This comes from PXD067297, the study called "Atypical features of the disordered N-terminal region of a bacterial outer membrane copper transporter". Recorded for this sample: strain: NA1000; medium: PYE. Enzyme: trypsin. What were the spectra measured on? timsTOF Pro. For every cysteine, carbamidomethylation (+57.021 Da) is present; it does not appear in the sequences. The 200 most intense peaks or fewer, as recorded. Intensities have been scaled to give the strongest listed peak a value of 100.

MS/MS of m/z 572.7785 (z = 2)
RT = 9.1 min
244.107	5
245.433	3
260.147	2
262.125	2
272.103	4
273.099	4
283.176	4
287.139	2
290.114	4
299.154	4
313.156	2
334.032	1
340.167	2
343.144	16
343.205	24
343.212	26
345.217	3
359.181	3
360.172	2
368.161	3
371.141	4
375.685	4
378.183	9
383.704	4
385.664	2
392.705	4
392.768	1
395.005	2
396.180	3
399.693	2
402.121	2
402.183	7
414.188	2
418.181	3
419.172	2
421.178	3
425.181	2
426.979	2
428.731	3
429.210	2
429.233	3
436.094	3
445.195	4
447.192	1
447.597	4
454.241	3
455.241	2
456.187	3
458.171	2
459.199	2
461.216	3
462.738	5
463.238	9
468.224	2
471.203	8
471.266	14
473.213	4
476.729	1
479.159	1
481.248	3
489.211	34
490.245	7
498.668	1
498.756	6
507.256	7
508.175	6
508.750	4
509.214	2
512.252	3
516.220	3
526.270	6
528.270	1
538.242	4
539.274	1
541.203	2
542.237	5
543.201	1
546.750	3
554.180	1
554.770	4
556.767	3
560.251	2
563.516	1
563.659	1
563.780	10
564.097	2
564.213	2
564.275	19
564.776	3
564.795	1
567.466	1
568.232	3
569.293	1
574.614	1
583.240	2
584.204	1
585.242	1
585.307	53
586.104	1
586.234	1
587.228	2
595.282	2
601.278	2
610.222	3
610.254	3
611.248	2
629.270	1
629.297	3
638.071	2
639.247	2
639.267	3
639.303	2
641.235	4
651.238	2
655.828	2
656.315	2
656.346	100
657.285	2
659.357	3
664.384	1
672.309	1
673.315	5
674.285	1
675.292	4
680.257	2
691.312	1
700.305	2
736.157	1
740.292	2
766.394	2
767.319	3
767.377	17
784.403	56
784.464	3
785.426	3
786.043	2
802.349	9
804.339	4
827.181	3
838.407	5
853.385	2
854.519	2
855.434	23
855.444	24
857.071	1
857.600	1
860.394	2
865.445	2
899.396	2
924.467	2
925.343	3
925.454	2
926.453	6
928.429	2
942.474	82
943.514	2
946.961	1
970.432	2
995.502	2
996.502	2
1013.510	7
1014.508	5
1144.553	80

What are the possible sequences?
MASAQANQPAR
ID confidence: very high

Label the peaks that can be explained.
a3+ at 262.125 | b3-H2O+ at 272.103 | b3+ at 290.114 | b4-H2O+ at 343.144 | y3+ at 343.212 | y7++ at 392.705 | y4-NH3+ at 454.241 | a5+ at 461.216 | y9-H2O++ at 462.738 | b5-H2O+ at 471.203 | y4+ at 471.266 | b5+ at 489.211 | y10++ at 507.256 | b6-H2O+ at 542.237 | b6+ at 560.251 | y5+ at 585.307 | y6+ at 656.346 | b7+ at 674.285 | y7-NH3+ at 767.377 | y7+ at 784.403 | b8+ at 802.349 | y8-NH3+ at 838.407 | y8+ at 855.444 | b9+ at 899.396 | y9-H2O+ at 924.467 | y9-NH3+ at 925.454 | y9+ at 942.474 | b10+ at 970.432 | y10-H2O+ at 995.502 | y10-H2O+ isotope at 996.502 | y10+ at 1013.510 | y10+ isotope at 1014.508 | precursor+ at 1144.553

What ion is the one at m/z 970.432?
Ion b10+ is the peak at m/z 970.432: the first 10 residues (MASAQANQPA), charge 1+.

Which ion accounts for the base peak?
The peak at m/z 656.346 is the ion y6+, which here means the last 6 residues (ANQPAR), charge 1+.

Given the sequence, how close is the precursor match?
The theoretical m/z is 572.7800, which gives an error of -2.7 ppm.